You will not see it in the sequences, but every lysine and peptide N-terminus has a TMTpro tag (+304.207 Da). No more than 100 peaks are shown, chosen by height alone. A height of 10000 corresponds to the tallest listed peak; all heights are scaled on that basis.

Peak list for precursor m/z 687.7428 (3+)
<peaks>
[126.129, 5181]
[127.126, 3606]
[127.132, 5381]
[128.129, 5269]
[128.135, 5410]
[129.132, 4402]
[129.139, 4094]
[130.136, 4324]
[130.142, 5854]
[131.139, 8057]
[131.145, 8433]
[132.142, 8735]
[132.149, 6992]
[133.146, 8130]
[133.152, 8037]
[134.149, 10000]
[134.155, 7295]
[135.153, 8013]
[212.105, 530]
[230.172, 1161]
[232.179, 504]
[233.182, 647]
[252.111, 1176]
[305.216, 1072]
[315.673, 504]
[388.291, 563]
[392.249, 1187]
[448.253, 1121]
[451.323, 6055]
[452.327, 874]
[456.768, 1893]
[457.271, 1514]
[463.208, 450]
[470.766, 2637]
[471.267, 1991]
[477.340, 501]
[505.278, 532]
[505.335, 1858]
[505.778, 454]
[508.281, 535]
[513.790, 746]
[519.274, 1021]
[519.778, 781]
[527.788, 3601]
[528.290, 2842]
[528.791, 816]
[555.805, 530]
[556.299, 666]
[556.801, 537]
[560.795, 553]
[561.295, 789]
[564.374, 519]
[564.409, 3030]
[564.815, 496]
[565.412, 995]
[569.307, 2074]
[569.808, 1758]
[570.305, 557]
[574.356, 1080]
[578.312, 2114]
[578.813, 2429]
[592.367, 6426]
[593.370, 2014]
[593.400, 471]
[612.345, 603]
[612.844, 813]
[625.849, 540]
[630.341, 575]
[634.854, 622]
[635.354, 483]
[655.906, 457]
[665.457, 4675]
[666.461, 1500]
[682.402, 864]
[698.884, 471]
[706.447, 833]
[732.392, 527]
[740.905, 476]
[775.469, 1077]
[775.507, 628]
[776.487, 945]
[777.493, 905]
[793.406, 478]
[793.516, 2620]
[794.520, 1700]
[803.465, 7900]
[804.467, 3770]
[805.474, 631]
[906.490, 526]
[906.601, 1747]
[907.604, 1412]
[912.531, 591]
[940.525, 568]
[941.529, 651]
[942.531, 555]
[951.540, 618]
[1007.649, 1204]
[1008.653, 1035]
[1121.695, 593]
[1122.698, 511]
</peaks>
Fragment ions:
451.323  y1 +K
564.409  y2 +L
665.457  y3 +T
793.516  y4 +Q
906.601  y5 +L
1007.649  y6 +T
1121.695  y7 +N
392.249  b1 +S
505.335  b2 +L
592.367  b3 +S
803.465  b5 +PN
940.525  b6 +H
470.766  b6^2+
527.788  b7^2+ +N
578.312  b8^2+ +T
634.854  b9^2+ +L
698.884  b10^2+ +Q
775.507  y4-H2O
776.487  y4-NH3
574.356  b3-H2O
519.274  b7-NH3^2+
569.307  b8-H2O^2+
625.849  b9-H2O^2+
477.340  a2
564.374  a3
775.469  a5
912.531  a6
212.105  PN internal
252.111  NH internal
463.208  PNHN internal
305.216  intact tag
126.129  tag reporter
127.126  tag reporter
127.132  tag reporter
128.129  tag reporter
128.135  tag reporter
129.132  tag reporter
129.139  tag reporter
130.136  tag reporter
130.142  tag reporter
131.139  tag reporter
131.145  tag reporter
132.142  tag reporter
132.149  tag reporter
133.146  tag reporter
133.152  tag reporter
134.149  tag reporter
134.155  tag reporter
135.153  tag reporter
452.327  y1 isotope
471.267  b6^2+ isotope
519.778  b7-NH3^2+ isotope
528.290  b7^2+ isotope
528.791  b7^2+ 2nd isotope
565.412  y2 isotope
569.808  b8-H2O^2+ isotope
570.305  b8-H2O^2+ 2nd isotope
578.813  b8^2+ isotope
593.370  b3 isotope
635.354  b9^2+ isotope
666.461  y3 isotope
777.493  y4-NH3 isotope
794.520  y4 isotope
804.467  b5 isotope
805.474  b5 2nd isotope
907.604  y5 isotope
941.529  b6 isotope
942.531  b6 2nd isotope
1008.653  y6 isotope
1122.698  y7 isotope
Call: SLSPNHNTLQTLK - 0.99
Modified residues: only the fixed ones
Theoretical neutral mass: 2060.1875 Da
Bond coverage: 11 of 12
From protein: E3 ubiquitin-protein ligase MYCBP2 (Mycbp2, Q7TPH6)
Observed mass: 2060.207 Da
Residues whose order the peaks leave open: P4-N5

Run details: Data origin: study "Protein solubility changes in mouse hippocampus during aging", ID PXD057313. Source organism: Mus musculus. Sample conditions: run type: fraction series; material: hippocampus; fraction: 8. Protein cleavage by trypsin. Setup: Orbitrap Exploris 480, HCD.